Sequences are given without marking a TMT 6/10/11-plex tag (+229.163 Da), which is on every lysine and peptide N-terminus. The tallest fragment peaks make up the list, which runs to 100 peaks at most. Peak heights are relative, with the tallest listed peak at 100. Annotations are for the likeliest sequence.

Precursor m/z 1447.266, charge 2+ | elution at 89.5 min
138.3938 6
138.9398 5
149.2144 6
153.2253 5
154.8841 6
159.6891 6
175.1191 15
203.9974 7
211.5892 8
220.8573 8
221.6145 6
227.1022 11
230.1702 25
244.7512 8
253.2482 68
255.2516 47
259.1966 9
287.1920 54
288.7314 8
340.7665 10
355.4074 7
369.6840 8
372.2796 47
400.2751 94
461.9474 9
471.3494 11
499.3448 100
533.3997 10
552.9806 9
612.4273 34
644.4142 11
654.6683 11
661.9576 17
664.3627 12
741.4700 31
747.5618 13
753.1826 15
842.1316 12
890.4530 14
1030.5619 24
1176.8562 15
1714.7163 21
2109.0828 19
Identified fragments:
499.3448 b3
400.2751 b2
287.1920 b1
372.2796 a2
612.4273 b4
741.4700 b5
230.1702 whole tag
1030.5619 b8
175.1191 y1
890.4530 y8
664.3627 y6
471.3494 a3
227.1022 internal-PE
259.1966 a1
Best match: GIVIESSDLSEGVVLEFPELTSSTR
Confidence: 90%
Modified residues: only the fixed ones
Calculated monoisotopic mass: 2892.5171 Da
Bonds covered: 9 of 24
Source protein: Uncharacterized protein (KIW84_032929, A0A9D4XYV0)
Position in protein: 284-308
Species: Pisum sativum

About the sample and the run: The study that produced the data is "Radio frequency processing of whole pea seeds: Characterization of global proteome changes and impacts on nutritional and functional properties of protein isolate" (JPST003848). The sample was obtained from Lathyrus oleraceus subsp. oleraceus. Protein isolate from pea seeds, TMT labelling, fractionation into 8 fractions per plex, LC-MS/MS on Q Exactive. Sample conditions: material: seed protein isolate. The protein sample was treated with trypsin for digestion. The mass spectrometer was Q Exactive.